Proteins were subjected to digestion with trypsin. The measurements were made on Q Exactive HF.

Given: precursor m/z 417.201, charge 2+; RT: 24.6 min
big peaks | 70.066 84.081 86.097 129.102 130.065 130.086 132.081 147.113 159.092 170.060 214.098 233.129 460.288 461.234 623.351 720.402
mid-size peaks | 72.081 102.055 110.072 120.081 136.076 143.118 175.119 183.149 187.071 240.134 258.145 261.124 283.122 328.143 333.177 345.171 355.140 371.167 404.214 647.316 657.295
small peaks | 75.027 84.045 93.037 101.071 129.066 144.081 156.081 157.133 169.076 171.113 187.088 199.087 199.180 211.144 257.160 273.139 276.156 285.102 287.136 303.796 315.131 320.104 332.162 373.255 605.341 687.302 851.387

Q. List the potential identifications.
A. {"WWGAGEK": "99%"}

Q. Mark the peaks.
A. 84.05 = imm(E-H2O) | 84.08 = imm(K-NH3) | 102.06 = imm(E) | 129.10 = y1-H2O | 130.09 = y1-NH3 | 147.11 = y1 | 159.09 = imm(W) | 258.15 = y2-H2O | 276.16 = y2 | 315.13 = internal GAGE | 333.18 = y3 | 345.17 = a2 | 404.21 = y4 | 461.23 = y5 | 647.32 = y6

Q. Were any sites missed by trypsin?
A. Count: 0.

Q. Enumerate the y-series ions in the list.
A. y1, y2, y3, y4, y5 and y6.

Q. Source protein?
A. CD177 antigen (Cd177, Q8R2S8), residues 42 to 48.

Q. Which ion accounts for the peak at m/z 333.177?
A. The identity of the m/z 333.177 peak is y3: the last 3 residues (GEK), charge 1+.